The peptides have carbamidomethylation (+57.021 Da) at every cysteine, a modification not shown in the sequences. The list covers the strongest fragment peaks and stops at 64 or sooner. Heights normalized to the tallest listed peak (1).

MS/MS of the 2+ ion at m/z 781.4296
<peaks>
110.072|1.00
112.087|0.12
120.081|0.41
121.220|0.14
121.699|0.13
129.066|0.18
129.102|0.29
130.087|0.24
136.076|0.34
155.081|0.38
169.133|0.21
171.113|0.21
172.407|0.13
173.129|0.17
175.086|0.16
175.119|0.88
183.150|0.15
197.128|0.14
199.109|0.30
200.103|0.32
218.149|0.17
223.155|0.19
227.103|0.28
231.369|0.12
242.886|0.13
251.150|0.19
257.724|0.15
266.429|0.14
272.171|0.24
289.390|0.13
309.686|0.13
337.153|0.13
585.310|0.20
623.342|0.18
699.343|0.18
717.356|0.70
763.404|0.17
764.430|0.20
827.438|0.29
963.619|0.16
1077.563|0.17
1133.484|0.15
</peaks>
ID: GAALTAHILEAGAPGGR
Est. probability: 45%
Matched peaks:
- imm. H, 110.072
- y1, 175.119
- b3, 200.103
- y9, 827.438
- y7, 585.310
- b2, 129.066
- imm. R-17, 112.087

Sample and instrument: Source species: Chlamydomonas reinhardtii. Experimental condition: strain: M32; genotype: wild type; material: isolated cilia. The digest was prepared with trypsin. Instrument: Q Exactive HF (fragmentation by HCD).